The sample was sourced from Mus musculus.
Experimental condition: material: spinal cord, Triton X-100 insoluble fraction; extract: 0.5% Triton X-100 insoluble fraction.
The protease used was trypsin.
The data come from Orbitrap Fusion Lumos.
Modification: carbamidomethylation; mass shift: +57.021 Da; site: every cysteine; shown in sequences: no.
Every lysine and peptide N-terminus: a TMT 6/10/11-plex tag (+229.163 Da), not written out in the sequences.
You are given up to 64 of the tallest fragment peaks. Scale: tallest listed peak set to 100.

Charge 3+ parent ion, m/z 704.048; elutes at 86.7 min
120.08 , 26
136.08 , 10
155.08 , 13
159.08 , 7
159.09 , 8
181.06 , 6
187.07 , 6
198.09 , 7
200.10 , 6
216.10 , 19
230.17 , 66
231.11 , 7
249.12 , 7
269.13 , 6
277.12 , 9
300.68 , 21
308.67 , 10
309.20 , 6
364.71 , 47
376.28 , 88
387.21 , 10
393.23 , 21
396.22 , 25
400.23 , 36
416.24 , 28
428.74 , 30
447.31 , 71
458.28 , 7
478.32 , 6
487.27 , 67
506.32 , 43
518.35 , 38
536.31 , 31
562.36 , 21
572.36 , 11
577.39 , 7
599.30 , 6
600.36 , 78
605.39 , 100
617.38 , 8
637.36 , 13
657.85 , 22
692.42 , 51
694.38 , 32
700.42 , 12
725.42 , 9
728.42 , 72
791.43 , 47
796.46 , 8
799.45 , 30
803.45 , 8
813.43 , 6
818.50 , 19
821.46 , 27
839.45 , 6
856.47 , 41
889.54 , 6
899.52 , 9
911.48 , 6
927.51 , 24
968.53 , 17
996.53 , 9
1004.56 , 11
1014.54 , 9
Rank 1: ADALQAGASQFESSAAK 99%
Matched intensity: 63%
Bonds covered: 15 of 16
Measured neutral mass: 2109.122 Da
Assigned peaks: 376.28 y1 +K; 447.31 y2 +A; 518.35 y3 +A; 605.39 y4 +S; 692.42 y5 +S; 821.46 y6 +E; 968.53 y7 +F; 416.24 b2 +AD; 487.27 b3 +A; 600.36 b4 +L; 728.42 b5 +Q; 799.45 b6 +A; 856.47 b7 +G; 927.51 b8 +A; 1014.54 b9 +S; 803.45 y6-H2O; 839.45 b7-NH3; 996.53 b9-H2O; 572.36 a4; 700.42 a5; 899.52 a8; 159.08 internal AS; 187.07 internal DA; 198.09 internal SQ-H2O; 200.10 internal QA; 216.10 internal SQ; 249.12 internal FE-CO; 277.12 internal FE; 120.08 immonium F; 230.17 tag ion